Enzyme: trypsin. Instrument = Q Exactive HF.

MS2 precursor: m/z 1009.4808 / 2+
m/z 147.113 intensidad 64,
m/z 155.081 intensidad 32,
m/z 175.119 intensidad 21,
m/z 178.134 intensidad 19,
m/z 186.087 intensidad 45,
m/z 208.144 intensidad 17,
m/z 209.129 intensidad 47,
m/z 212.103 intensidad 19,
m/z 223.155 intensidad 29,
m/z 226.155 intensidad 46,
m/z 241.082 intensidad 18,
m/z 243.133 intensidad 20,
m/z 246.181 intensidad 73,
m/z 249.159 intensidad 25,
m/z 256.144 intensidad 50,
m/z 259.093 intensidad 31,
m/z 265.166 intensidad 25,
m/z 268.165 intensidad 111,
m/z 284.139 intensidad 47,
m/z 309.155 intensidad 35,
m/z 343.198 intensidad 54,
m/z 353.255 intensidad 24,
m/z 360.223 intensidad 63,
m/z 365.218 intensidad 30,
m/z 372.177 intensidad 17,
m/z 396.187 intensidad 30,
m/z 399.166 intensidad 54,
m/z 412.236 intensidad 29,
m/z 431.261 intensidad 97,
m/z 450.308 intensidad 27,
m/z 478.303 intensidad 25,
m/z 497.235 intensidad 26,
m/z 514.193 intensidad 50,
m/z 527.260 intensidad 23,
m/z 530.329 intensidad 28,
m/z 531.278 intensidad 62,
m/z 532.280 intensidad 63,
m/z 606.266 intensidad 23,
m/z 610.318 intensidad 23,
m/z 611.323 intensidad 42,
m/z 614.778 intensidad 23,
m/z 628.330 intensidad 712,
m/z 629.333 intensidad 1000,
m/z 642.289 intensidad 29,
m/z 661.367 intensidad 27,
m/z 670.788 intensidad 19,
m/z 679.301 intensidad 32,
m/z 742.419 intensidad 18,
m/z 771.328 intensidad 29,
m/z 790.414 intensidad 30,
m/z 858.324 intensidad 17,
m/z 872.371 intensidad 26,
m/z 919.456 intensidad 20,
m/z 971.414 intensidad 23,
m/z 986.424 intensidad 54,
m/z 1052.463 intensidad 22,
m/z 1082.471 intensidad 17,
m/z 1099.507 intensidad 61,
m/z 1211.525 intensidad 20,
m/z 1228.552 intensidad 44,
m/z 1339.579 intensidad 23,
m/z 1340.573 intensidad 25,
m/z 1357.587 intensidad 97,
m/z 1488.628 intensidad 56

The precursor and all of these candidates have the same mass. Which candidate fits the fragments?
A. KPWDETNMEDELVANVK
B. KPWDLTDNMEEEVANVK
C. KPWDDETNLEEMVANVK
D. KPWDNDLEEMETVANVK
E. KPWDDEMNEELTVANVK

Best fit: C

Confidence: 0.99
Explained peaks: 147.113 -> y1; 246.181 -> y2; 360.223 -> y3; 431.261 -> y4; 530.329 -> y5; 661.367 -> y6; 790.414 -> y7; 919.456 -> y8; 226.155 -> b2; 412.236 -> b3; 527.260 -> b4; 642.289 -> b5; 771.328 -> b6; 872.371 -> b7; 986.424 -> b8; 1099.507 -> b9; 1228.552 -> b10; 614.778 -> b10++; 1357.587 -> b11; 679.301 -> b11++; 1488.628 -> b12; 343.198 -> y3-NH3; 208.144 -> b2-H2O; 209.129 -> b2-NH3; 1082.471 -> b9-NH3; 1211.525 -> b10-NH3; 606.266 -> b10-NH3++; 1339.579 -> b11-H2O; 1340.573 -> b11-NH3; 670.788 -> b11-NH3++; 372.177 -> internal LEE; 399.166 -> internal PWD; 514.193 -> internal PWDD